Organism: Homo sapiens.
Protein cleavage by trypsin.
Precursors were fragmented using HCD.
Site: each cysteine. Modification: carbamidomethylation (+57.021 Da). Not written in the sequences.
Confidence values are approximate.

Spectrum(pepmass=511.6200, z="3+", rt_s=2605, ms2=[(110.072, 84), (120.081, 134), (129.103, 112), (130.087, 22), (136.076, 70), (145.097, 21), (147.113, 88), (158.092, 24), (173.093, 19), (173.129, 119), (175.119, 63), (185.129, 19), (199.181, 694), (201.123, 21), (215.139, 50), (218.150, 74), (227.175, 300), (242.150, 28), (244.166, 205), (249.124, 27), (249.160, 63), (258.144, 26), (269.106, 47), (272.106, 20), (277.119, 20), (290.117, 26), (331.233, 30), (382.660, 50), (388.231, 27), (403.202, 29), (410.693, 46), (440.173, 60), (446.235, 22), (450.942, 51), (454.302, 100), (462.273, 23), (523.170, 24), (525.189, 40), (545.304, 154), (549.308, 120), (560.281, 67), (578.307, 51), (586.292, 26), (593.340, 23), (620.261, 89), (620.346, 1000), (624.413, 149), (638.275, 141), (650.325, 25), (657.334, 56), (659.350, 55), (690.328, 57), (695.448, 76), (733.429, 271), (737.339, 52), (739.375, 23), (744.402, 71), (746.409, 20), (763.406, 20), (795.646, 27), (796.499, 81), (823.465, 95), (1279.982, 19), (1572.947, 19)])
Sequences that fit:
1) (+42.01)-GSIVCKLLASMLAK - 0.85
2) another sequence or form - 0.15
Modified residues: acetylation on the N-terminus
Precursor mass error: -5.5 ppm
Explained intensity: 32%
Bond coverage: 7 of 13
Source protein: Phosphoribosyl pyrophosphate synthase-associated protein 1 (PRPSAP1, Q14558)
Precursor neutral mass: 1531.838 Da
Order not fixed by the main ion series: G1-L7
Peak labels: 147.11: y1; 218.15: y2; 331.23: y3; 462.27: y4; 549.31: y5; 620.35: y6; 733.43: y7; 129.10: y1-H2O; 130.09: y1-NH3; 201.12: y2-NH3; 272.11: int. ASM-H2O; 290.12: int. ASM; 403.20: int. LASM